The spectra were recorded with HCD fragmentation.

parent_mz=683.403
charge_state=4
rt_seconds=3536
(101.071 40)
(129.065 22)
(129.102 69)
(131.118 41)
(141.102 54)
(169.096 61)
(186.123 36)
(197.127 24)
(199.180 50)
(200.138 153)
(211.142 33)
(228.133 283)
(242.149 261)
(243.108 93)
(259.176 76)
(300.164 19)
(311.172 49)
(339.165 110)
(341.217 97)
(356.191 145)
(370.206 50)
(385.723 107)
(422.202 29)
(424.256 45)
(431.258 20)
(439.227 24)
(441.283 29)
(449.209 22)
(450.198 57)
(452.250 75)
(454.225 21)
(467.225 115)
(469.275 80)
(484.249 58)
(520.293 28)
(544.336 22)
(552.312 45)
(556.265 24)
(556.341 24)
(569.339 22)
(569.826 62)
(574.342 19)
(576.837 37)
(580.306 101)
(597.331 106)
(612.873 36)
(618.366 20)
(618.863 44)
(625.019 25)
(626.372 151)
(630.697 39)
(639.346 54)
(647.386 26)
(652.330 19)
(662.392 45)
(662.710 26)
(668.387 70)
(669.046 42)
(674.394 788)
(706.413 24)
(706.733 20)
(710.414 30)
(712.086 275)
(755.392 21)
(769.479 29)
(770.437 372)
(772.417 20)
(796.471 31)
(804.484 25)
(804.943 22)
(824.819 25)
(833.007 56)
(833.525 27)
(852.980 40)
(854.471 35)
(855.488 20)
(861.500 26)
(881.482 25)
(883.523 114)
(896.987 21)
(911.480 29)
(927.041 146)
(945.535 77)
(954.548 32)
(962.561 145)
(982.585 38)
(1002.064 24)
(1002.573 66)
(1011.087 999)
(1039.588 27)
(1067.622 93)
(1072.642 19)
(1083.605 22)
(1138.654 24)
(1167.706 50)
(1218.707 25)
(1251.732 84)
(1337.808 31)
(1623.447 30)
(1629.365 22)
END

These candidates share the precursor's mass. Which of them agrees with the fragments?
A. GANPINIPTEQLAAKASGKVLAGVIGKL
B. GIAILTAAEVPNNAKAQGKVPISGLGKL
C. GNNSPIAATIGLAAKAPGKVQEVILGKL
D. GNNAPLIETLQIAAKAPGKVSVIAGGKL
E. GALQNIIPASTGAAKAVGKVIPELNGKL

E

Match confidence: 99%
Ion assignments: y21 2+ (1011.09), y21 3+ (674.39), y7 (770.44), NI internal (228.13), y22 3+ (712.09), b3 (242.15), AK internal (200.14), y19 2+ (927.04), LQN internal (356.19), y20 2+ (962.56), b5-NH3 (467.23), y8 (883.52), y7 2+ (385.72), b6 (597.33), b6-NH3 (580.31), NII internal (341.22), QN internal (243.11), y22 2+ (1067.62), LQNI internal (469.28), y21-NH3 2+ (1002.57), PA internal (169.10), b5 (484.25), y17 2+ (833.01), PELNGK internal (639.35), PA-CO internal (141.10), y11 (1167.71), b4 (370.21), a2 (101.07), y9 (982.59), GK internal (186.12), IP internal (211.14), y13 (1337.81), b7 (710.41), y16 2+ (804.48), a6 (569.34), b2 (129.07), y5 (544.34), PELN internal (454.23), y4 (431.26), y19 3+ (618.37), NGK internal (300.16)